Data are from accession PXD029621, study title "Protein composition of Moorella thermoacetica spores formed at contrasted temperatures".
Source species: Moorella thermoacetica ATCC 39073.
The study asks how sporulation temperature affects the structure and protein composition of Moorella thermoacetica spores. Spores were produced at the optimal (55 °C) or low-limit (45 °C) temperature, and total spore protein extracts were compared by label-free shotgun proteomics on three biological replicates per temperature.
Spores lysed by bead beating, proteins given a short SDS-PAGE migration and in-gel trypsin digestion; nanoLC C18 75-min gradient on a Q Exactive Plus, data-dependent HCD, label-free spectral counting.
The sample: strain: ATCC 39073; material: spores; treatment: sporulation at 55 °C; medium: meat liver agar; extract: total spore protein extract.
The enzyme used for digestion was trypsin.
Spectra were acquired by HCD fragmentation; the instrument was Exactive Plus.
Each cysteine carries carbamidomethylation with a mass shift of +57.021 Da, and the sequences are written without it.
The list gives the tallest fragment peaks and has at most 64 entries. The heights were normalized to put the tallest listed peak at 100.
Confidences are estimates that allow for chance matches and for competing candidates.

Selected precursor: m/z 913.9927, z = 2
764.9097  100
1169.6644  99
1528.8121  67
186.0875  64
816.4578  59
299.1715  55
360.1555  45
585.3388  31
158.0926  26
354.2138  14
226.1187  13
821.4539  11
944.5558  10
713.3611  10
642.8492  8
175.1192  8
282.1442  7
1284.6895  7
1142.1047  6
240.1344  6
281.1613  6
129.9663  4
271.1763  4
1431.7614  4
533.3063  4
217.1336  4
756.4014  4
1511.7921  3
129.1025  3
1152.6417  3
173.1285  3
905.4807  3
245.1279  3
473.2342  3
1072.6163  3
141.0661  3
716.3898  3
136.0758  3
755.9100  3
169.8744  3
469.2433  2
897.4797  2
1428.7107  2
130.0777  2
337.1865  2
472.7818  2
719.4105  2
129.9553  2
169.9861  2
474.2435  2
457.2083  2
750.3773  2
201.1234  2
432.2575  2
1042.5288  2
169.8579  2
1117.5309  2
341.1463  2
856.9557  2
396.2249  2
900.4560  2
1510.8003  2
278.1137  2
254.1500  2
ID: NAIPFDPQKPSVTSGIR 99%
Formula: C81H131N23O25
Error: +1.2 ppm
Intensity explained: 92%
Cleavages seen: 12 of 16
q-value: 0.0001
Taxon: Moorella thermoacetica
Neutral mass: 1825.971 Da
Residues the ladder does not order: N1-A2, S11-V12, S14-I16
Fragment annotation:
* 764.9097 = y(14)++
* 1169.6644 = y(11)
* 1528.8121 = y(14)
* 186.0875 = b(2)
* 816.4578 = y(8)
* 299.1715 = b(3)
* 360.1555 = internal-PFD
* 585.3388 = y(11)++
* 158.0926 = a(2)
* 354.2138 = internal-PQK
* 226.1187 = internal-PQ
* 821.4539 = y(15)++
* 944.5558 = y(9)
* 713.3611 = internal-PFDPQK
* 642.8492 = y(12)++
* 175.1192 = y(1)
* 282.1442 = b(3)-NH3
* 1284.6895 = y(12)
* 281.1613 = b(3)-H2O
* 271.1763 = a(3)
* 1431.7614 = y(13)
* 533.3063 = y(5)
* 217.1336 = internal-PF-CO
* 756.4014 = y(14)-NH3++
* 1511.7921 = y(14)-NH3
* 1152.6417 = y(11)-NH3
* 173.1285 = internal-VT-CO
* 905.4807 = p-NH3++
* 245.1279 = internal-PF
* 1072.6163 = y(10)
* 716.3898 = y(13)++
* 755.9100 = y(14)-H2O++
* 469.2433 = internal-DPQK
* 472.7818 = y(9)++
* 719.4105 = y(7)
* 457.2083 = internal-PFDP
* 201.1234 = internal-VT
* 432.2575 = y(4)
* 341.1463 = internal-DPQ
* 396.2249 = b(4)
* 1510.8003 = y(14)-H2O